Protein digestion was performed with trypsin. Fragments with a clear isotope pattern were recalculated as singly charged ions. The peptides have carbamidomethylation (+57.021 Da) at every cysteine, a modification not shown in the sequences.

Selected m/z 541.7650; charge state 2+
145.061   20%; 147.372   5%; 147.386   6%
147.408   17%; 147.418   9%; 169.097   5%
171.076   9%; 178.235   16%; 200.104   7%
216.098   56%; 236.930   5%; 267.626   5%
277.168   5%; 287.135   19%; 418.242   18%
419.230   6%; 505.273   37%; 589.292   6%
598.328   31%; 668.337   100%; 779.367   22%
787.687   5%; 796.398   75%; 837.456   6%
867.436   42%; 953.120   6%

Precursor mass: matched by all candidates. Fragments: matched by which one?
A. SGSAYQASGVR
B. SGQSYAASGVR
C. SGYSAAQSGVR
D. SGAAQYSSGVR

Select D (SGAAQYSSGVR). How many b and y ions match? 2 for A, 2 for B, 2 for C and 8 for D.

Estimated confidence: 99%
Annotated peaks:
m/z 668.337: y6
m/z 796.398: y7
m/z 216.098: b3
m/z 867.436: y8
m/z 505.273: y5
m/z 779.367: y7-NH3
m/z 145.061: b2
m/z 287.135: b4
m/z 418.242: y4
m/z 200.104: AQ internal